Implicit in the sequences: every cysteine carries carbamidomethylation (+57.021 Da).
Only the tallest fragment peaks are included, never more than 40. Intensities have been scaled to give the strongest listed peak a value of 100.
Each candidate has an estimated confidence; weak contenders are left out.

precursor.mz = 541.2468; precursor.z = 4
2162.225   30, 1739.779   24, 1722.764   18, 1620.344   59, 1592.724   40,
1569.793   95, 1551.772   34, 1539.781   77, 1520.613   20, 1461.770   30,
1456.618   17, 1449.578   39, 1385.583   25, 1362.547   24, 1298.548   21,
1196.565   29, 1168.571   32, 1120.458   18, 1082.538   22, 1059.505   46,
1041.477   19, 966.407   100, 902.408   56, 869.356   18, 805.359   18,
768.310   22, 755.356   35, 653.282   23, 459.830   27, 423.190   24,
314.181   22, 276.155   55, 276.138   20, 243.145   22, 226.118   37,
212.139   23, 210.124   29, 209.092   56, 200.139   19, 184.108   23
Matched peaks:
y2 +KE 276.155
y3 +M(ox) 423.190
y5 +TE 653.282
y6 +D 768.310
y7 +T 869.356
y8 +P 966.407
y12 1362.547
y13 +S 1449.578
y14 +A 1520.613
b2 +NK 243.145
b3 +A 314.181
b11 1059.505
b12 +H 1196.565
b15²⁺ +PTD 755.356
b17 +TE 1739.779
y7-CH4SO 805.359
y8-CH4SO 902.408
y12-CH4SO 1298.548
y13-CH4SO 1385.583
y14-CH4SO 1456.618
b2-NH3 226.118
b16-H2O 1592.724
b17-NH3 1722.764
a12 1168.571
int KA 200.139
int M(ox)K 276.138
Top hit: NKAKAEASSGDHPTDTEM(ox)KE
How sure: 0.99
Modifications: oxidation on M18 | Molecular formula: C86H140N26O37S | Bonds covered: 12 of 19 | Measured neutral mass: 2160.958 Da | Residues the ladder does not order: N1-K2, K4-E6, S9-D11, T16-E17, K19-E20

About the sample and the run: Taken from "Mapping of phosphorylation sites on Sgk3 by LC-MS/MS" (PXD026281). Taxon: Homo sapiens. Conditions of this sample: strain: HEK 293T cells (expression host); material: purified recombinant Sgk3 protein; extract: GluC digest. The digestion used Glu-C. Note that the instrument was Q Exactive. Multiply charged fragments may be listed at their singly charged m/z, since the data were charge-deconvoluted.